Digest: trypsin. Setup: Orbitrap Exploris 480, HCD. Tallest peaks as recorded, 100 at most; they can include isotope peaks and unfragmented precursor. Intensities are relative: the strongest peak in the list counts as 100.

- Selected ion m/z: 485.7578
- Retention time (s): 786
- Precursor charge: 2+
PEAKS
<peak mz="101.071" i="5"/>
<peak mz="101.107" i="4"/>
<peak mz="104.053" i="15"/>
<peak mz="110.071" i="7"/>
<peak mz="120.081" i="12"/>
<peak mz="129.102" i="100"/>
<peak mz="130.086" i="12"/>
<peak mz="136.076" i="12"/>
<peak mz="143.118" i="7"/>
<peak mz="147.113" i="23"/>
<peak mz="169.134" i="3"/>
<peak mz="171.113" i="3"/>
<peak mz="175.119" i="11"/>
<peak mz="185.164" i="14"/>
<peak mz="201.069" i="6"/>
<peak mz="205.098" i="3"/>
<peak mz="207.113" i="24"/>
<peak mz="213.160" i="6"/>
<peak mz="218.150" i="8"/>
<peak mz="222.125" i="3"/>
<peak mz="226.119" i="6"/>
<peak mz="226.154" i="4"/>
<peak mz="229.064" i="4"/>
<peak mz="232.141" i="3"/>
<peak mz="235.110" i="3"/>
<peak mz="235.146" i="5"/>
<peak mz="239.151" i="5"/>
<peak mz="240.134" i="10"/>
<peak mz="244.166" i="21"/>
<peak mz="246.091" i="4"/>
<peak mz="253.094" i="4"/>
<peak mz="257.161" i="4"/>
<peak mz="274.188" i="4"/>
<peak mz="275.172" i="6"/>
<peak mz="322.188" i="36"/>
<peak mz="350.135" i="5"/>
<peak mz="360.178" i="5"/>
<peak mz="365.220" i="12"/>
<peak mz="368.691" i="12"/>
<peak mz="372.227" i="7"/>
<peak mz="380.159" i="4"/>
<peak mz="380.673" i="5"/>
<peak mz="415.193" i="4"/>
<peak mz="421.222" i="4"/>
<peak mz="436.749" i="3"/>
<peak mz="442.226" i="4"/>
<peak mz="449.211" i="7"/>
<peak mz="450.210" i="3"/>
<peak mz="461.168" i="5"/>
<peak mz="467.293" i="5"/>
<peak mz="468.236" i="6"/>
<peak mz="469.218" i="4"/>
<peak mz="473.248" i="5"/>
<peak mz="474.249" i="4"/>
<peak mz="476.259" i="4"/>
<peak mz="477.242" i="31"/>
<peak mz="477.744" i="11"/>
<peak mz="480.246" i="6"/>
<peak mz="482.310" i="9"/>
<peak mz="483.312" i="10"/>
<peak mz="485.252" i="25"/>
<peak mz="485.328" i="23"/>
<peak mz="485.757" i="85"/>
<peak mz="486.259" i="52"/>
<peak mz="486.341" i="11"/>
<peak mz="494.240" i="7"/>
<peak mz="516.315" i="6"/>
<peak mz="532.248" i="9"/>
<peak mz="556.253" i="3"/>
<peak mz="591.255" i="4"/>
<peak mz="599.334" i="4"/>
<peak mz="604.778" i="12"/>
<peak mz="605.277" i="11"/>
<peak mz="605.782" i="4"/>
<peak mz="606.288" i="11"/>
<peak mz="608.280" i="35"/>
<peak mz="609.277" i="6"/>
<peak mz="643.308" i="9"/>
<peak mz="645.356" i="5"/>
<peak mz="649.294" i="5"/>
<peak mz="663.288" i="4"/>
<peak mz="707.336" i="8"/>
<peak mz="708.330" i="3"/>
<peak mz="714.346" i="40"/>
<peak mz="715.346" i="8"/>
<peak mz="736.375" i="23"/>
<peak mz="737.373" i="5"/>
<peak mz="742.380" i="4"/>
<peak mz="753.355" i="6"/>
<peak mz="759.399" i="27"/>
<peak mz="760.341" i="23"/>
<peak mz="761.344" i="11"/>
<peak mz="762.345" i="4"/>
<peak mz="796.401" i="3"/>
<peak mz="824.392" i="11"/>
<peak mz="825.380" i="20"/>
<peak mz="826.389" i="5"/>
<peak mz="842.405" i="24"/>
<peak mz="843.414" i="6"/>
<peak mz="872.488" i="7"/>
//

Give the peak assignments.
101.07 imm Q; 101.11 a1; 120.08 imm F; 129.10 y1-H2O; 130.09 y1-NH3; 136.08 imm Y; 147.11 y1; 218.15 y2; 239.15 b2-H2O; 240.13 b2-NH3; 257.16 b2; 350.14 internal-AYD; 365.22 y3; 473.25 b4-H2O; 477.24 prec-NH3(2+); 477.74 prec-NH3(2+) iso1; 480.25 y4; 485.76 prec(2+); 486.26 prec(2+) iso1; 606.29 b5; 643.31 y5; 714.35 y6; 715.35 y6 iso1; 753.36 b6; 796.40 a7; 824.39 b7; 825.38 y7-NH3; 826.39 y7-NH3 iso1; 842.41 y7; 843.41 y7 iso1

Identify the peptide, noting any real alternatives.
KQAYDFAK
Match confidence: 90%
Probably co-isolated: VLNEAAVAGK [z=2] - 213.16 b2; 275.17 y3; 516.32 y6; 645.36 y7; 759.40 y8; 872.49 y9